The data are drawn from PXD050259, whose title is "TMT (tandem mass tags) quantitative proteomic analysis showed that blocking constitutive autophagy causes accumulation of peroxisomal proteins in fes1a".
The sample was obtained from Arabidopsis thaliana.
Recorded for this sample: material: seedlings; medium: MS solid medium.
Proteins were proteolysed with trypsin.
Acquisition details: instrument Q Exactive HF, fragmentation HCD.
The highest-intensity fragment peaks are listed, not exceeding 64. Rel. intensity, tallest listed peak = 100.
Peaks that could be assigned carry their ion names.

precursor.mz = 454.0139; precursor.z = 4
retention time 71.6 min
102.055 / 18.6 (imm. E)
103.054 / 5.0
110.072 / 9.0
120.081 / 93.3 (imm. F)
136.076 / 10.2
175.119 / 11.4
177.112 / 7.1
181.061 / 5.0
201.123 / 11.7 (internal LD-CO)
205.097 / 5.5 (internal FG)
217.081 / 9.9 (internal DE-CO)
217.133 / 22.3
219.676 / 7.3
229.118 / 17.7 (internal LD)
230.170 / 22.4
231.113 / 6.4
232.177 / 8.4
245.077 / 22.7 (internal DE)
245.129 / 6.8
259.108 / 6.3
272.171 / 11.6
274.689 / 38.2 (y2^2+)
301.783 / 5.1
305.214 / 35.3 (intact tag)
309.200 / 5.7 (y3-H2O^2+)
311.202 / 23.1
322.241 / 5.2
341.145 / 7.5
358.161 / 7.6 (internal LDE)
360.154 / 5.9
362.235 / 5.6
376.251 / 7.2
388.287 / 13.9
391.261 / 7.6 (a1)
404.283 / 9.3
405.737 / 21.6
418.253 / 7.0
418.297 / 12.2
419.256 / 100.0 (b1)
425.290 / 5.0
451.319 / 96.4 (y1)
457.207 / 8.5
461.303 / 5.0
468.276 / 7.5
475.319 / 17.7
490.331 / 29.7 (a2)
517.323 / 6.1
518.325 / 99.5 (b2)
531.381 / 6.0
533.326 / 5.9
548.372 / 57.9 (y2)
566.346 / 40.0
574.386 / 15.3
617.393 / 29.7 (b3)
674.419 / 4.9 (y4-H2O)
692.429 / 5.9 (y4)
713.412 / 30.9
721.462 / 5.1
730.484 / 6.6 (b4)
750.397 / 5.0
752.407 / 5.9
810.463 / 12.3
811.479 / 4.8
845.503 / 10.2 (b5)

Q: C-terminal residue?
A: Lysine, symbol K.

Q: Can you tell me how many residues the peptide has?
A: 11 amino acid residues.

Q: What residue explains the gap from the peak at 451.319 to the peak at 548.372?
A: Measured gap 97.053 versus residue mass 97.053: a match to proline (P).

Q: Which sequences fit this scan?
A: [+304.2071]-NVVLDEFGSPK[+304.2071]
Estimated confidence: 0.99

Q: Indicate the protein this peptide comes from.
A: Chaperonin 60 subunit alpha 1, chloroplastic (CPN60A1, P21238), residues 82 to 92; number of other genes with the same peptide: 1.

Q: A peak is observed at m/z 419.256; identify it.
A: m/z 419.256 represents b1, namely the first residue (N), charge 1+.

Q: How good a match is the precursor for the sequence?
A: -0.7 ppm, based on a calculated m/z of 454.0142.

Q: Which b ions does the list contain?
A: b1, b2, b3, b4 and b5.